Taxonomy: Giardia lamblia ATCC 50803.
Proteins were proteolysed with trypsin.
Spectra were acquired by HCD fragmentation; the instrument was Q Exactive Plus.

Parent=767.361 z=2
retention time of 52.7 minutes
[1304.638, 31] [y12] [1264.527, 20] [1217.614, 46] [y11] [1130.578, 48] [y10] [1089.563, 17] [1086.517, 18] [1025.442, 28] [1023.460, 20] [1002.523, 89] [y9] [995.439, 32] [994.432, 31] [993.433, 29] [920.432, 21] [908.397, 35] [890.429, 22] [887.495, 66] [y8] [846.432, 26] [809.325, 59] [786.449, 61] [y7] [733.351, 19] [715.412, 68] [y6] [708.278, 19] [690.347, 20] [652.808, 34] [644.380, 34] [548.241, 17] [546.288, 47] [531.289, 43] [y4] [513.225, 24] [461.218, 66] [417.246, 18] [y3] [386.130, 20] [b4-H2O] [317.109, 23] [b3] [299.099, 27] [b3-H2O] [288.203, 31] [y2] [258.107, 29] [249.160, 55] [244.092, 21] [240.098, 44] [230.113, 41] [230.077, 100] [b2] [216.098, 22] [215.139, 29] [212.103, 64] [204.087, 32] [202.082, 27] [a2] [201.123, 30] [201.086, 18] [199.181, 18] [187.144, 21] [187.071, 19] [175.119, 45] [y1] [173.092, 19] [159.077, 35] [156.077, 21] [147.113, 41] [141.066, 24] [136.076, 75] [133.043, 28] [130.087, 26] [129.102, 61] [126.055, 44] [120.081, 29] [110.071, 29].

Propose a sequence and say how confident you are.
NDSSQDTAALNELR (confident)

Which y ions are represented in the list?
y1, y2, y3, y4, y6, y7, y8, y9, y10, y11 and y12.

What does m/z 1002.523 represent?
For m/z 1002.523, the assignment is y9: the last 9 residues (DTAALNELR), charge 1+.

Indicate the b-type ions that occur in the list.
b2 and b3.